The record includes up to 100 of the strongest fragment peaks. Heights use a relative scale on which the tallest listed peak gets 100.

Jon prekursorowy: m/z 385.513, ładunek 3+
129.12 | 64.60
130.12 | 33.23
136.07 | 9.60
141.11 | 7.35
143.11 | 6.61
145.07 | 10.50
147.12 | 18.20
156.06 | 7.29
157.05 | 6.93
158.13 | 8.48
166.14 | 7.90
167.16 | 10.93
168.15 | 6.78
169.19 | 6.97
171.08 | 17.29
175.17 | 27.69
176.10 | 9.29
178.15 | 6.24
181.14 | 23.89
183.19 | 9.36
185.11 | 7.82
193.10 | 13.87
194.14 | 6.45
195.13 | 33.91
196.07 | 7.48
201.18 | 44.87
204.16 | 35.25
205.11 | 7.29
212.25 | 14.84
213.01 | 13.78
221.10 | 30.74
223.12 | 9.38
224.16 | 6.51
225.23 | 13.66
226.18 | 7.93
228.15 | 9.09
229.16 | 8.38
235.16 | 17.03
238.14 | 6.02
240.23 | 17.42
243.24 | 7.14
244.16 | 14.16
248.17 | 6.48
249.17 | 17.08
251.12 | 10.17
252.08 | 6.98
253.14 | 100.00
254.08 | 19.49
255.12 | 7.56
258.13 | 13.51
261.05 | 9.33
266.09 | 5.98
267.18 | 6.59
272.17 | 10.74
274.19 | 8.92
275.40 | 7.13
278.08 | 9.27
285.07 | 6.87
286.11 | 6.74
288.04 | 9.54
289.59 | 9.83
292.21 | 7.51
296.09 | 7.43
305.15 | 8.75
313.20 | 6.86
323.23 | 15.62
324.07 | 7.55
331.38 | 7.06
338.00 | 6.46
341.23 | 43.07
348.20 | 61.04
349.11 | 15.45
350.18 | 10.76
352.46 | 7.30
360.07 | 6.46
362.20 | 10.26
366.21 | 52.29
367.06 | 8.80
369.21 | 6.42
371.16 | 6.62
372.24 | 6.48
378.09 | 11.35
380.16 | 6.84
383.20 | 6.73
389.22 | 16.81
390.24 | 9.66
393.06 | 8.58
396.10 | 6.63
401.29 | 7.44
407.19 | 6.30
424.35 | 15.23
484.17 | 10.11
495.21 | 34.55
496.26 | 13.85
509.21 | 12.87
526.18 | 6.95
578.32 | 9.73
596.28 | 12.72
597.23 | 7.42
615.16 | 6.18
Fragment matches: 147.12 = y1; 204.16 = y2; 341.23 = y3; 221.10 = y6^3+; 509.21 = y9^2+; 253.14 = b2; 366.21 = b3; 495.21 = b4; 596.28 = b5; 129.12 = y1-18; 323.23 = y3-18; 348.20 = b3-18; 578.32 = b5-18; 367.06 = b3 M+1; 496.26 = b4 M+1
Proposed sequence: HDLETAM[+15.9949]HGK
Posterior probability: 0.99
Other contenders: none found
PTMs: oxidation on M7
Elemental formula: C47H75N15O17S
Theoretical neutral mass: 1153.5186 Da
Precursor neutral mass: 1153.517 Da

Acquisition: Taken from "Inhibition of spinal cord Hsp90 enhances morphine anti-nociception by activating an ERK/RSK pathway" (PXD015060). The specimen is from Mus musculus. Sample details: material: spinal cord lysate; extract: SDS-PAGE gel slice, in-gel trypsin digest. Spectra from Orbitrap Fusion Lumos. Fragments were measured at unit resolution, so match them within 0.5 m/z.